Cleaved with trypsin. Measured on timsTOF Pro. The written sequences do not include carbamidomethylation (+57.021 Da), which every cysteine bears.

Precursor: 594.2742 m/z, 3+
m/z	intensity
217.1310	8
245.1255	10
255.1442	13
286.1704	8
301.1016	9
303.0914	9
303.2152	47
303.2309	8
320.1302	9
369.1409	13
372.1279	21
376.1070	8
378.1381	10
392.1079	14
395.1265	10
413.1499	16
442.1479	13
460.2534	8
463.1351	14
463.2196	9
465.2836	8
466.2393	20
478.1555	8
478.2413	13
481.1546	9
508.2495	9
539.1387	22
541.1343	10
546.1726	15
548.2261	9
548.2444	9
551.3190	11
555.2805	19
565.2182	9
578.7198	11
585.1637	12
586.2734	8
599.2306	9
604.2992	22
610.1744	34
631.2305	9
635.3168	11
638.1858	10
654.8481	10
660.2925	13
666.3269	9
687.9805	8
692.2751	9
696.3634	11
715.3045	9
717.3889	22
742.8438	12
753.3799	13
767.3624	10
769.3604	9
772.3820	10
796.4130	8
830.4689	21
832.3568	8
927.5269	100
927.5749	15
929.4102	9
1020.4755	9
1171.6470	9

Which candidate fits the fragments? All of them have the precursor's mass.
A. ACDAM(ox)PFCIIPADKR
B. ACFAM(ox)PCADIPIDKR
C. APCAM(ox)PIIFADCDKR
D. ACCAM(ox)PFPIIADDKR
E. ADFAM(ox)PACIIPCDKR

D fits best. b and y ions matched: 1 for A, 3 for B, 1 for C, 9 for D and 1 for E.

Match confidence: 0.99
What each peak is: 303.2152 = y2; 604.2992 = y5; 717.3889 = y6; 830.4689 = y7; 927.5269 = y8; 1171.6470 = y10; 392.1079 = b3; 463.1351 = b4; 610.1744 = b5; 539.1387 = int(CCAM(ox))